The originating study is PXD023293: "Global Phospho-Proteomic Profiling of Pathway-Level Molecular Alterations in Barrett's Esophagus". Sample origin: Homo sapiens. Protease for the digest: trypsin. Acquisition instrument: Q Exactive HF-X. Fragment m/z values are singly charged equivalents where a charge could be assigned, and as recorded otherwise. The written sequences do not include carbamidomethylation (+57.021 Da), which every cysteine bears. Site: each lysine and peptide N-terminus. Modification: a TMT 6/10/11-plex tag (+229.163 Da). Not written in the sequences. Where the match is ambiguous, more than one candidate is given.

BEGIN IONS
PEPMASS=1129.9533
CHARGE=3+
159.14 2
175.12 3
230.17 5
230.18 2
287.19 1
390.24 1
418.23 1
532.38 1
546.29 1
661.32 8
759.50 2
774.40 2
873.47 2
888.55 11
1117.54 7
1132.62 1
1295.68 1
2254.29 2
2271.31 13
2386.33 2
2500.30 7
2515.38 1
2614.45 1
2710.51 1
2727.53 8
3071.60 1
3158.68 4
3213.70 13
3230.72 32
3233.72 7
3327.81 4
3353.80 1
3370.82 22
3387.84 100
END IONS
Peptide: GMQDLVEDFKNKYEDEINKR
Confidence: confident, 99%
Also possible: none close
Modified residues: only the fixed ones
Formula: C138[13C]16H247N33[15N]4O45S
Monoisotopic mass: 3386.8316 Da
Precursor mass error: +1.9 ppm
Explained intensity: 67%
Cleavages seen: 14 of 19
From protein: Keratin, type II cytoskeletal 6A (KRT6A, P02538)
Taxon: Homo sapiens
Precursor neutral mass: 3386.838 Da
Labelled peaks:
- 175.12: y1
- 230.17: whole tag
- 287.19: b1
- 390.24: a2
- 418.23: b2
- 532.38: y2
- 546.29: b3
- 661.32: b4
- 759.50: y4
- 774.40: b5
- 873.47: b6
- 888.55: y5
- 1117.54: b8
- 1132.62: y7
- 1295.68: y8
- 2254.29: y12-NH3
- 2271.31: y12
- 2386.33: y13
- 2500.30: b15
- 2515.38: y14
- 2614.45: y15
- 2710.51: y16-NH3
- 2727.53: y16
- 3387.84: p